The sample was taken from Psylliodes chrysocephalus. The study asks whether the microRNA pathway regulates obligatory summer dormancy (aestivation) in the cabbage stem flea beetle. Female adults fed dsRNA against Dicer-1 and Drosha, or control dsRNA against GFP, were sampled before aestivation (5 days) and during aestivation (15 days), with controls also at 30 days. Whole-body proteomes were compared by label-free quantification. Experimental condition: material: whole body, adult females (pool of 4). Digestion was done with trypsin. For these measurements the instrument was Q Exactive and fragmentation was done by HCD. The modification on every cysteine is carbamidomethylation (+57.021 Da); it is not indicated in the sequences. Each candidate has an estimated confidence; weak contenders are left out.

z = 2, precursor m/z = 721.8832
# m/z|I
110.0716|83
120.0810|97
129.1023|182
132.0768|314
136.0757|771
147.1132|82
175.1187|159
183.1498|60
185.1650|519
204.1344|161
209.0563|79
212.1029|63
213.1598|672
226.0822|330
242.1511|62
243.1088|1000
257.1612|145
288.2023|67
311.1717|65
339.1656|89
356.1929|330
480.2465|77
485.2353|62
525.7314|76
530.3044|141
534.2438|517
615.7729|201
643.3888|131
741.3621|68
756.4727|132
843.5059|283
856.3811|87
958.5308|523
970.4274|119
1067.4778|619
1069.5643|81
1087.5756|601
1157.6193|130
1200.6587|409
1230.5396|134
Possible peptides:
1) NQLEN(+0.98)SLLNQLR - 99%
Elemental formula: C60H103N19O22
Bonds covered: 9 of 11
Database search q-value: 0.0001
Source protein: Uncharacterized protein (PSYICH_LOCUS3281, A0A9P0CEZ3)
Protein positions: 32-43
Protein's organism: Psylliodes chrysocephalus
Neutral mass: 1441.752 Da
Residues the ladder does not order: N1-Q2, N9-Q10
Labelled peaks:
243.1088: b(2)
1087.5756: y(9)
958.5308: y(8)
1200.6587: y(10)
226.0822: b(2)-NH3
356.1929: b(3)
843.5059: y(7)
175.1187: y(1)
530.3044: y(4)
756.4727: y(6)
643.3888: y(5)
339.1656: b(3)-NH3
1069.5643: y(9)-H2O
288.2023: y(2)
242.1511: int QL
485.2353: b(4)